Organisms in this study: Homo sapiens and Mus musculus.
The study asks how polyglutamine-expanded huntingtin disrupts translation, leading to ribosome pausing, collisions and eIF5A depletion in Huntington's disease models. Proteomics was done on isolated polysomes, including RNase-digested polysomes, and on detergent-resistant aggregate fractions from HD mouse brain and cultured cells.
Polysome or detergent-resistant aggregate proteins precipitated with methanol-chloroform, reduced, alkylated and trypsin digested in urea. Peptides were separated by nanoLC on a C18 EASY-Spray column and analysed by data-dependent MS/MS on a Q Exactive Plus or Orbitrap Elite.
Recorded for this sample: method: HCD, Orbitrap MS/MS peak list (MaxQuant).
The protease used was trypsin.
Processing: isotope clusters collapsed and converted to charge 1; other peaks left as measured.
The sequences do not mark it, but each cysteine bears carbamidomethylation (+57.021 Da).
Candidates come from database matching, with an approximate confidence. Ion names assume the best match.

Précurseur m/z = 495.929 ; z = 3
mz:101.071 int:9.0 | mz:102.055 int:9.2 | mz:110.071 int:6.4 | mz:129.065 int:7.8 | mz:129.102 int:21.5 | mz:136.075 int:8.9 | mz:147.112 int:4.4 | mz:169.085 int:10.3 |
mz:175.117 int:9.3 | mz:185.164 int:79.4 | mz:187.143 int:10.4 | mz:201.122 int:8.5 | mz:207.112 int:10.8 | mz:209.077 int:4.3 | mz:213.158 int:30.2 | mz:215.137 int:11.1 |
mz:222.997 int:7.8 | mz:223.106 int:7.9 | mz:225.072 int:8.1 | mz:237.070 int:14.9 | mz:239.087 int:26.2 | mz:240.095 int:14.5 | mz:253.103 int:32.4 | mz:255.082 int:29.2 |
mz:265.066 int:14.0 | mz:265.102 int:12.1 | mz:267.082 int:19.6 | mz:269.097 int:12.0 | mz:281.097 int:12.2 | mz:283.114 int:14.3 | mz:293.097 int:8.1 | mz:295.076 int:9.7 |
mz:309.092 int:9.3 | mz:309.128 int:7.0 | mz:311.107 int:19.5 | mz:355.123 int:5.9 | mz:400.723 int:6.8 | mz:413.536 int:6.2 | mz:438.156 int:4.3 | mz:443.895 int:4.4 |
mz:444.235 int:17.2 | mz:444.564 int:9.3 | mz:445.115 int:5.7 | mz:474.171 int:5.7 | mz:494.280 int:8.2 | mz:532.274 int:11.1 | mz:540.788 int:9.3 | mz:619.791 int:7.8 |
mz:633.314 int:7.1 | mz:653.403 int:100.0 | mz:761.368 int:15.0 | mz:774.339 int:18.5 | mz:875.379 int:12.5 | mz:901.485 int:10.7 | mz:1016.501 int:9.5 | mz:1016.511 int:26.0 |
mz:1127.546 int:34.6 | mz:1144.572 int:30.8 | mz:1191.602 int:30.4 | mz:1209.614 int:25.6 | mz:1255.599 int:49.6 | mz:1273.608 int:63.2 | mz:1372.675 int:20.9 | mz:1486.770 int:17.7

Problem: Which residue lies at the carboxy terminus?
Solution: That is arginine (R).

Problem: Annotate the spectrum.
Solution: y1 175.12; y6 653.40; y7 2+ 400.72; y8 901.49; y9 1016.51; y10 1144.57; y11 1273.61; y12 1372.68; b2 213.16; y10-NH3 1127.55; y11-CH4SO 1209.61; y11-H2O 1255.60; a2 185.16; Imm-Q 101.07; Imm-E 102.06

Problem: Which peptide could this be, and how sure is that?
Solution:
1. IVEQDTM[Oxidation]PPKGVR (confidence 0.99)

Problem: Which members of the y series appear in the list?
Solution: y1, y6, y7, y8, y9, y10, y11 and y12.